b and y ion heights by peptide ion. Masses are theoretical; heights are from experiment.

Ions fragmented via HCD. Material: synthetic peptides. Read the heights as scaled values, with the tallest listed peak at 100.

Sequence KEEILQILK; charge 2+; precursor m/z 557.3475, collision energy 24
147.113	87	y_1
260.197	49	y_2
373.281	25	y_3
427.753	12	b_7^2+
484.295	7	b_8^2+
500.271	7	b_4
501.340	9	y_4
614.424	8	y_5
741.414	11	b_6
854.498	49	b_7
856.550	53	y_7
967.582	60	b_8
985.593	100	y_8

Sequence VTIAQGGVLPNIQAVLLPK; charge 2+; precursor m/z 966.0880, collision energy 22
147.113	3	y_1
201.123	3	b_2
244.166	40	y_2
314.207	4	b_3
357.250	17	y_3
385.245	14	b_4
470.334	10	y_4
513.303	18	b_5
569.402	4	y_5
570.325	9	b_6
627.346	10	b_7
640.439	3	y_6
681.429	3	y_13^2+
768.498	5	y_7
773.969	13	y_15^2+
809.488	16	y_16^2+
839.499	42	b_9
866.030	12	y_17^2+
1092.678	100	y_10
1163.678	3	b_12
1205.762	55	y_11
1304.830	9	y_12
1361.851	12	y_13
1418.873	32	y_14
1461.842	3	b_15
1546.932	7	y_15
1574.927	6	b_16
1688.010	8	b_17

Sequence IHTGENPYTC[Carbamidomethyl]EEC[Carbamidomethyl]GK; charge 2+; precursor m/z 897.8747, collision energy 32
204.134	21	y_2
251.150	100	b_2
352.198	23	b_3
364.165	31	y_3
493.208	15	y_4
538.262	10	b_5
622.250	9	y_5
652.305	22	b_6
782.281	21	y_6
841.333	37	y_14^2+
883.328	30	y_7
1143.445	61	y_9
1257.487	18	y_10
1443.552	23	y_12
1544.599	46	y_13

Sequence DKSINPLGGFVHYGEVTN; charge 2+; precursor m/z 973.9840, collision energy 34
133.061	22	y_1
234.108	48	y_2
244.129	100	b_2
331.161	81	b_3
333.177	7	y_3
444.245	51	b_4
515.272	3	b_10^2+
519.241	3	y_5
558.288	48	b_5
633.336	21	b_12^2+
655.341	8	b_6
682.304	11	y_6
695.344	4	y_13^2+
714.867	5	b_13^2+
743.378	8	b_14^2+
768.425	13	b_7
807.899	30	b_15^2+
808.907	13	y_15^2+
819.363	54	y_7
825.446	4	b_8
857.433	11	b_16^2+
907.957	3	b_17^2+
918.432	12	y_8
1029.536	13	b_10
1122.521	8	y_10
1128.605	15	b_11
1179.543	22	y_11
1265.664	9	b_12
1292.627	4	y_12
1389.680	27	y_13
1428.727	2	b_13
1503.723	4	y_14

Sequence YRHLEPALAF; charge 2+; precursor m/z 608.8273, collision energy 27
166.086	29	y_1
237.123	33	y_2
320.172	3	b_2
350.182	6	b_5^2+
398.709	21	b_6^2+
434.227	100	b_7^2+
449.245	1	y_8^2+
457.231	3	b_3
490.769	98	b_8^2+
518.297	21	y_5
526.288	73	b_9^2+
570.315	11	b_4
647.340	2	y_6
699.357	64	b_5
796.410	2	b_6
867.447	55	b_7
897.483	2	y_8
980.531	51	b_8
1051.568	19	b_9

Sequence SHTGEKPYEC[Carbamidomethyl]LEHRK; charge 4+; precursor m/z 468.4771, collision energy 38
147.113	6	y_1
220.640	11	y_3^2+
225.098	100	b_2
285.161	1	y_4^2+
303.214	13	y_2
326.146	14	b_3
341.703	2	y_5^2+
369.182	2	b_7^2+
383.167	6	b_4
411.201	11	y_9^3+
421.719	13	y_6^2+
440.273	52	y_3
450.714	2	b_8^2+
486.240	14	y_7^2+
512.210	11	b_5
515.235	3	b_9^2+
515.921	2	y_12^3+
549.603	2	y_13^3+
567.772	28	y_8^2+
569.315	32	y_4
595.251	1	b_10^2+
616.298	38	y_9^2+
640.305	4	b_6
680.346	4	y_10^2+
682.399	18	y_5
744.867	1	y_11^2+
773.378	2	y_12^2+
842.430	22	y_6
971.473	18	y_7
1029.464	1	b_9
1134.536	11	y_8
1231.589	5	y_9

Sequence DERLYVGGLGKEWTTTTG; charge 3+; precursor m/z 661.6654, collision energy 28
177.087	100	y_2
278.135	21	y_3
379.182	4	y_4
401.178	6	b_3
417.211	10	b_7^2+
502.264	17	b_9^2+
514.262	13	b_4
594.822	5	b_11^2+
659.344	15	b_12^2+
666.309	5	y_6
677.325	34	b_5
752.383	27	b_13^2+
776.394	57	b_6
802.907	27	b_14^2+
833.415	21	b_7
853.431	26	b_15^2+
890.437	38	b_8
903.955	22	b_16^2+
980.468	8	y_9
1003.521	28	b_9
1060.542	15	b_10

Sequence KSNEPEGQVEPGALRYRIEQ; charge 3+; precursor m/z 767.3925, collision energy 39
147.076	15	y_1
216.134	12	b_2
230.114	1	b_4^2+
276.119	2	y_2
330.177	7	b_3
389.203	1	y_3
459.220	15	b_4
524.799	2	y_8^2+
545.304	7	y_4
553.309	1	y_9^2+
556.273	2	b_5
601.836	100	y_10^2+
666.357	10	y_11^2+
685.315	3	b_6
708.367	14	y_5
715.891	12	y_12^2+
742.337	4	b_7
779.920	4	y_13^2+
808.431	43	y_14^2+
870.395	6	b_8
872.952	15	y_15^2+
878.437	3	b_16^2+
921.479	83	y_16^2+
969.464	2	b_9
986.000	5	y_17^2+
1043.022	7	y_18^2+
1077.551	2	b_19^2+
1086.538	15	y_19^2+
1202.664	12	y_10
1331.707	3	y_11

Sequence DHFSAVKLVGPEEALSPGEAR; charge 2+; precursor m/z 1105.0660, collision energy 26
175.119	7	y_1
246.156	11	y_2
253.093	11	b_2
400.162	15	b_3
487.194	8	b_4
529.273	24	y_5
558.231	26	b_5
616.305	15	y_6
657.299	52	b_6
729.389	4	y_7
776.920	2	y_15^2+
785.394	25	b_7
800.426	9	y_8
898.478	47	b_8
905.489	9	y_18^2+
929.469	8	y_9
979.023	24	y_19^2+
997.547	100	b_9
1047.553	93	y_20^2+
1054.568	27	b_10
1155.564	31	y_11
1212.585	92	y_12
1311.654	26	y_13
1424.738	19	y_14
1552.833	4	y_15